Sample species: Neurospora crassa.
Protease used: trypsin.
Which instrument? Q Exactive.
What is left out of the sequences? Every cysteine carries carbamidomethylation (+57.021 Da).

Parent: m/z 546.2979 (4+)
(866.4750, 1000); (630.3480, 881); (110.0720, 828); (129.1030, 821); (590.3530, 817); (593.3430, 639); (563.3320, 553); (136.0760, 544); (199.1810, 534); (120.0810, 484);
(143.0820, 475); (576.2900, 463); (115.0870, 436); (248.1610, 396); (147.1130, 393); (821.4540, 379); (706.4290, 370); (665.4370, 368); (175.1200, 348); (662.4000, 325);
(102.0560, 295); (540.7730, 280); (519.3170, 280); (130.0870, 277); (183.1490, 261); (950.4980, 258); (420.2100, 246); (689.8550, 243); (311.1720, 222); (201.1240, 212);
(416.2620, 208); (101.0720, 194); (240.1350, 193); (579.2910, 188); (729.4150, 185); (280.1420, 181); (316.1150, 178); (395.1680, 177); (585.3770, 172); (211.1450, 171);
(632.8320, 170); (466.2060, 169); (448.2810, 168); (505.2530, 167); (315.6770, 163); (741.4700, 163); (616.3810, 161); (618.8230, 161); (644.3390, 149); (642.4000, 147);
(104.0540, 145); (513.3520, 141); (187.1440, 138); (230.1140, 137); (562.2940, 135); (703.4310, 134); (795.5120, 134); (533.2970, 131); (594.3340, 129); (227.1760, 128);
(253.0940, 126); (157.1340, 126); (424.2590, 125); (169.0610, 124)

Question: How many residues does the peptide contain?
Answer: 22 residues in total.

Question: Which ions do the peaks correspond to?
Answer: 147.11 (y1 +K), 248.16 (y2 +T), 448.28 (y4 +SL), 519.32 (y5 +A), 590.35 (y6 +A), 703.43 (y7 +L), 143.08 (b2 +AA), 280.14 (b3 +H), 395.17 (b4 +D), 466.21 (b5 +A), 579.29 (b6 +L), 540.77 (b11^2+), 576.29 (b12^2+ +A), 632.83 (b13^2+ +L), 689.86 (b14^2+ +N), 129.10 (y1-H2O), 130.09 (y1-NH3), 115.09 (a2), 230.11 (internal AAS), 110.07 (imm. H)

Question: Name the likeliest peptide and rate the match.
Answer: AAHDALVHAHGALNTLAASLTK [secure]

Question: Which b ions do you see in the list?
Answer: b2, b3, b4, b5, b6, b11, b12, b13 and b14.

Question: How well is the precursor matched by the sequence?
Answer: Since the calculated m/z is 546.2986, the error works out to -1.4 ppm.

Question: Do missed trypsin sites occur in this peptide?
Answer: Zero missed sites.

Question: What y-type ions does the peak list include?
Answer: y1, y2, y4, y5, y6 and y7.